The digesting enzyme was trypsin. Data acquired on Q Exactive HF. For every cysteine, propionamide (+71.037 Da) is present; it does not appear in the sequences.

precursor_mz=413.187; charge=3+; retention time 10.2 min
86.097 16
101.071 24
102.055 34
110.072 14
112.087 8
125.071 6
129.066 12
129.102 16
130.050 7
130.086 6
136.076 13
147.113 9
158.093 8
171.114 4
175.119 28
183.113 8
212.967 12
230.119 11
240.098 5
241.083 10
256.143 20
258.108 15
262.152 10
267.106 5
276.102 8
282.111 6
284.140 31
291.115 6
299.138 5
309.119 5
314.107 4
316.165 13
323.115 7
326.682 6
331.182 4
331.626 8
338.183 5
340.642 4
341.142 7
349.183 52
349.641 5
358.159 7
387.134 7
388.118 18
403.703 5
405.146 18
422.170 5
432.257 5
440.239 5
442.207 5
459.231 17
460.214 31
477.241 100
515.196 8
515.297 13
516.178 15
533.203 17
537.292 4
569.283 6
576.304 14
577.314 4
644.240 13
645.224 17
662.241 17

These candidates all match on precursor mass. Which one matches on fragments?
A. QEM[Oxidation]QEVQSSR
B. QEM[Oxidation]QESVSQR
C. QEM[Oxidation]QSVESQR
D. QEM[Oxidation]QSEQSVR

A, that is, QEM[Oxidation]QEVQSSR.

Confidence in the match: near certain
Fragment ions:
a1	101.071
E immonium	102.055
R-17 immonium	112.087
y1-17	158.093
y1	175.119
y4-18^2	230.119
b2-18	240.098
b2-17	241.083
b2	258.108
y2	262.152
internal M[Oxidation]Q	276.102
b3-64	341.142
y3	349.183
b3-18	387.134
b3-17	388.118
b3	405.146
y4-18	459.231
y4-17	460.214
y4	477.241
b4-18	515.196
b4-17	516.178
b4	533.203
y5	576.304
b5-18	644.240
b5-17	645.224
b5	662.241